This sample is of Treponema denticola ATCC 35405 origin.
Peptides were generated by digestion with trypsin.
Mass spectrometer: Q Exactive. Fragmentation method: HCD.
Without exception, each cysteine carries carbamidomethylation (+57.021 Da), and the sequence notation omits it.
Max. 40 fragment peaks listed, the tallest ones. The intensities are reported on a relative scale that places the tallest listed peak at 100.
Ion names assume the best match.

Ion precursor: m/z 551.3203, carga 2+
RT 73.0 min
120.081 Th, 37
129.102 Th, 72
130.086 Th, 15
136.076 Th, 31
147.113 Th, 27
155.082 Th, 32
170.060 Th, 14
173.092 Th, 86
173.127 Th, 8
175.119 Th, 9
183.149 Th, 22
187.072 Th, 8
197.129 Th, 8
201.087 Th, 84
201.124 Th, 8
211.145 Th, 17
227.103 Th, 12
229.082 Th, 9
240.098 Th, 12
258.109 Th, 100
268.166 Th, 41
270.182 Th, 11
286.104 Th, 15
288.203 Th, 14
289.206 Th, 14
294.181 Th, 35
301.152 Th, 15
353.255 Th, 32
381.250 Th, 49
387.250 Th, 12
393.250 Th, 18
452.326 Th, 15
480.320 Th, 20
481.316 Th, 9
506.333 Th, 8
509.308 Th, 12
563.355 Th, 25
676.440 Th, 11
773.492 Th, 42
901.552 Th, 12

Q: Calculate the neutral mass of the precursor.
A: Using (m/z − 1.00728) × 2, the mass is 1100.626 Da.

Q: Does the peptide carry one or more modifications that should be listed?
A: No modification to report.

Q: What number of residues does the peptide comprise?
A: It has 11 residues.

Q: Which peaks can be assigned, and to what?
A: y1 147.113; y2 294.181; y3 393.250; y4 506.333; y5 563.355; y6 676.440; y7 773.492; y7++ 387.250; y9 901.552; b2 201.087; b3 258.109; y1-H2O 129.102; y1-NH3 130.086; b3-H2O 240.098; a2 173.092; int(PL-CO) 183.149; int(EG) 187.072; int(PL) 211.145; int(PLG) 268.166; int(GLV) 270.182; int(PLGL) 381.250; int(PLGLV) 480.320; immonium F 120.081

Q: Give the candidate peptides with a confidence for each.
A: AEGAPLGLVFK
Estimated probability: 99%